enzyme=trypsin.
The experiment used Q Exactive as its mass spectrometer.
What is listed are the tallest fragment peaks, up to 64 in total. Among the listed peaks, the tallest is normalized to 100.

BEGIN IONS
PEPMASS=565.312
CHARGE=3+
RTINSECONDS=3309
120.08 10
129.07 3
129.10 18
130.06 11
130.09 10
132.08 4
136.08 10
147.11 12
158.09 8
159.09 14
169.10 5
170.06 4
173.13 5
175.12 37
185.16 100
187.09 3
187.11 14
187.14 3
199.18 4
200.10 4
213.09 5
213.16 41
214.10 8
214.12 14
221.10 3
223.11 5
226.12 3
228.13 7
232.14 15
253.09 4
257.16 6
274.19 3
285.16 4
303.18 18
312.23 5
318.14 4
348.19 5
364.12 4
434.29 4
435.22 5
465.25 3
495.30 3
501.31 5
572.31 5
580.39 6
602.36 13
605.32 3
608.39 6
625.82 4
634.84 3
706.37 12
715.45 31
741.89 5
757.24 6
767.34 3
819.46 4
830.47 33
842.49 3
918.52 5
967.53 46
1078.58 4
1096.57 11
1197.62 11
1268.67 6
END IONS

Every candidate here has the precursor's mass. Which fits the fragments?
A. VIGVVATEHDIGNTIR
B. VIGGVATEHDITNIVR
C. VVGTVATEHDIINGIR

B - VIGGVATEHDITNIVR.

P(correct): 0.99
Assigned peaks:
  185.16 a2
  967.53 y8
  213.16 b2
  175.12 y1
  830.47 y7
  715.45 y6
  214.12 internal-GGV
  602.36 y5
  1096.57 y9
  1197.62 y10
  158.09 y1-NH3
  228.13 internal-NI
  257.16 y2-NH3
  1268.67 y11
  501.31 y4
  253.09 internal-HD
  1078.58 y9-H2O
  625.82 y11-H2O++
  285.16 internal-GGVA
  274.19 y2
  634.84 y11++
Likely co-fragmented peptide: LVVLTGLSGSGK/2 at m/z 565.84, with y1 147.11, b3 312.23, y4 348.19, y7 605.32, y8 706.37, y9 819.46, y10 918.52